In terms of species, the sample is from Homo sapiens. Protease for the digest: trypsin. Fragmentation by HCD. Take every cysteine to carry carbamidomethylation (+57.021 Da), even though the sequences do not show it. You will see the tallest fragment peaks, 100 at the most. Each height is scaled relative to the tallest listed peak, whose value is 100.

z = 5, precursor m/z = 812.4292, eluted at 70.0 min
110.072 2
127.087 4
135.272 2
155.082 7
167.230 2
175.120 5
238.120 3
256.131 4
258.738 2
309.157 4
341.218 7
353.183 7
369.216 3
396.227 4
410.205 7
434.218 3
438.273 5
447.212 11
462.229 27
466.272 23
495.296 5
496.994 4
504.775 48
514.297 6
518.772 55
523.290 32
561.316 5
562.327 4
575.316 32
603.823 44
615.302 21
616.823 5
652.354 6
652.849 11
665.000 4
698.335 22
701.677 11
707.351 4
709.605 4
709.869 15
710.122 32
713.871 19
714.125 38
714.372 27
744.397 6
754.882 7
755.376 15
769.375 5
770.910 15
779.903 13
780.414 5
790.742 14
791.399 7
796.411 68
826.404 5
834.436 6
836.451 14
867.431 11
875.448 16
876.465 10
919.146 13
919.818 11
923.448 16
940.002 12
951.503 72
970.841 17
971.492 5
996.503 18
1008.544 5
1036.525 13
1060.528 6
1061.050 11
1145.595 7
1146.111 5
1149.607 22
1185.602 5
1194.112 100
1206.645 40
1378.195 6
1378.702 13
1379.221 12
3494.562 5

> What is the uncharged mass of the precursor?
The expression (m/z − 1.00728) × 5 evaluates to 4057.110 Da.

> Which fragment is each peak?
110.072 -> immonium H | 155.082 -> b2-H2O | 175.120 -> y1 | 238.120 -> b7 3+ | 256.131 -> int(PSA) | 309.157 -> int(PGPG) | 341.218 -> int(GLLG) | 353.183 -> int(PPSA) | 369.216 -> int(PSAI) | 396.227 -> int(PGLQ) | 434.218 -> y7 2+ | 438.273 -> int(PGLLG) | 447.212 -> b4 | 462.229 -> b10 2+ | 514.297 -> y4 | 518.772 -> b11 2+ | 523.290 -> int(PSAIPG) | 575.316 -> b12 2+ | 603.823 -> b13 2+ | 615.302 -> b6 | 652.354 -> b14 2+ | 698.335 -> y12 2+ | 707.351 -> y18 3+ | 744.397 -> b16 2+ | 754.882 -> y13 2+ | 769.375 -> b8 | 770.910 -> b17-H2O 2+ | 779.903 -> b17 2+ | 796.411 -> y21 3+ | 836.451 -> b18 2+ | 867.431 -> y7 | 875.448 -> y15 2+ | 919.146 -> y25 3+ | 923.448 -> b10 | 951.503 -> y26 3+ | 996.503 -> y17 2+ | 1008.544 -> a11 | 1036.525 -> b11 | 1060.528 -> y18 2+ | 1145.595 -> y20 2+ | 1146.111 -> b24-H2O 2+ | 1149.607 -> b12 | 1185.602 -> y21-NH3 2+ | 1194.112 -> y21 2+ | 1206.645 -> b13 | 1378.195 -> y25 2+ | 1378.702 -> y25 2+ isotope

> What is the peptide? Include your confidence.
ATHHPAPGPGLLGPPSAIPGLQNQQLLGERGEEHSPLER [high, 99%]

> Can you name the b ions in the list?
b4, b6, b7, b8, b10, b11, b12, b13, b14, b16, b17 and b18.

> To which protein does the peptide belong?
Voltage-dependent L-type calcium channel subunit beta-3 (CACNB3, P54284), residues 359 to 397.

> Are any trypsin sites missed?
n = 1; after R30.